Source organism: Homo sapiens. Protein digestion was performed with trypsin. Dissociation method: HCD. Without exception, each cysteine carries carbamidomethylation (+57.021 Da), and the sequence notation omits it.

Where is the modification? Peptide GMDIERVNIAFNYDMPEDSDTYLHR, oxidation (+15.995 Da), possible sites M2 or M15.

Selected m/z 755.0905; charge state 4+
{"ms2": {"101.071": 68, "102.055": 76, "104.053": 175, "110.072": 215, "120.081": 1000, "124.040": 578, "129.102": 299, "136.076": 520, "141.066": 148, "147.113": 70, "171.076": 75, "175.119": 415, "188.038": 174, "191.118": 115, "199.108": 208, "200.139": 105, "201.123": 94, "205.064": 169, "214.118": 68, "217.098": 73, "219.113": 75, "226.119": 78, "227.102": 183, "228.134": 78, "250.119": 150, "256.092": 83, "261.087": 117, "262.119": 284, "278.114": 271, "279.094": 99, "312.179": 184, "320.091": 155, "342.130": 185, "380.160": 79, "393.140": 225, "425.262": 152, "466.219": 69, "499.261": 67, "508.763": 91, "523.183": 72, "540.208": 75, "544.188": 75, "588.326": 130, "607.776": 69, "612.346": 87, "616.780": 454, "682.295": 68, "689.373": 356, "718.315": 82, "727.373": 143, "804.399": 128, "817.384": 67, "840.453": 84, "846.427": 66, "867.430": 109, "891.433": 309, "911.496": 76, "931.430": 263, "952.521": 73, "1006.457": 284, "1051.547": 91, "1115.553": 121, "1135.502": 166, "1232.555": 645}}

The modified site is M2, giving GM(ox)DIERVNIAFNYDMPEDSDTYLHR. Ion(s) b2 at 205.064, b3 at 320.091 and b8 at 931.430: match for M2, no match for M15.

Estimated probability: 99%
Ions assigned: 175.119 is y1 +R; 312.179 is y2 +H; 425.262 is y3 +L; 588.326 is y4 +Y; 689.373 is y5 +T; 804.399 is y6 +D; 891.433 is y7 +S; 1006.457 is y8 +D; 1135.502 is y9 +E; 1232.555 is y10 +P; 616.780 is y10 2+; 682.295 is y11 2+ +M; 205.064 is b2 +GM(ox); 320.091 is b3 +D; 718.315 is b6 +IER; 817.384 is b7 +V; 931.430 is b8 +N; 466.219 is b8 2+; 1115.553 is b10 +IA; 607.776 is y10-H2O 2+; 141.066 is b2-CH4SO; 256.092 is b3-CH4SO; 867.430 is b8-CH4SO; 1051.547 is b10-CH4SO; 191.118 is int AF-CO; 199.108 is int PE-CO; 200.139 is int NI-CO; 214.118 is int VN; 219.113 is int AF; 227.102 is int PE; 228.134 is int NI; 250.119 is int NY-CO; 262.119 is int FN; 278.114 is int NY; 342.130 is int PED; 393.140 is int NYD; 499.261 is int ERVN; 540.208 is int FNYD; 544.188 is int PEDSD; 102.055 is imm. E; 104.053 is imm. M; 110.072 is imm. H; 120.081 is imm. F; 136.076 is imm. Y